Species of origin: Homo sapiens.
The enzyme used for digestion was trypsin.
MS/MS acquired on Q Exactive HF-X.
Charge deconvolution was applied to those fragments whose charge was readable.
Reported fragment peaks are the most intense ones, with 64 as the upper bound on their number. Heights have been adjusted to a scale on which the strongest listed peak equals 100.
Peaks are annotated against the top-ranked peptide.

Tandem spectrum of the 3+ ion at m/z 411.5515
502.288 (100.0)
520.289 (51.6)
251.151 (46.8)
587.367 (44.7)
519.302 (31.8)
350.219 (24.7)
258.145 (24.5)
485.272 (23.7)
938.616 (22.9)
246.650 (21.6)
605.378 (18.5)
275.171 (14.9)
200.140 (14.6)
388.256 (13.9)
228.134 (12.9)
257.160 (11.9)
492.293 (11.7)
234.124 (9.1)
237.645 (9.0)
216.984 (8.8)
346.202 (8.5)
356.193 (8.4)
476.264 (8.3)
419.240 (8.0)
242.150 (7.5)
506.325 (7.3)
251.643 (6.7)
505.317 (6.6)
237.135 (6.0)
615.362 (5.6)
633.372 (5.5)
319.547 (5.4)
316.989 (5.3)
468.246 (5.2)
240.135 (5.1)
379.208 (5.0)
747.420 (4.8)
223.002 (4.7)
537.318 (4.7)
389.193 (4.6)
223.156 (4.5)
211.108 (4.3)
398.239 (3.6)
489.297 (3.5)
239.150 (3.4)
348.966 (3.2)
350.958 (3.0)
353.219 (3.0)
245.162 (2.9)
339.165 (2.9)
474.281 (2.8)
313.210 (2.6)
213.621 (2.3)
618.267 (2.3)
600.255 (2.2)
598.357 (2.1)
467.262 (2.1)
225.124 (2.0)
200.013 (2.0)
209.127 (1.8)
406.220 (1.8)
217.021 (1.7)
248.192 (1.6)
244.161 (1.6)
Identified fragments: {"275.171": "y2 +QK", "388.256": "y3 +L", "251.151": "b2 +LH", "350.219": "b3 +V", "618.267": "b5 +S[+79.9663]T", "257.160": "y2-H2O", "258.145": "y2-NH3", "485.272": "y4-NH3", "598.357": "y5-NH3", "419.240": "b4-H3PO4", "520.289": "b5-H3PO4", "600.255": "b5-H2O", "633.372": "b6-H3PO4", "747.420": "b7-H3PO4", "223.156": "a2", "356.193": "NLQ internal"}
Best match: LHVS[+79.9663]TINLQK
Certainty: 80%
Competing matches: LHVST[+79.9663]INLQK (20%)
The doubt is over which residue is modified.
Measured neutral mass: 1231.633 Da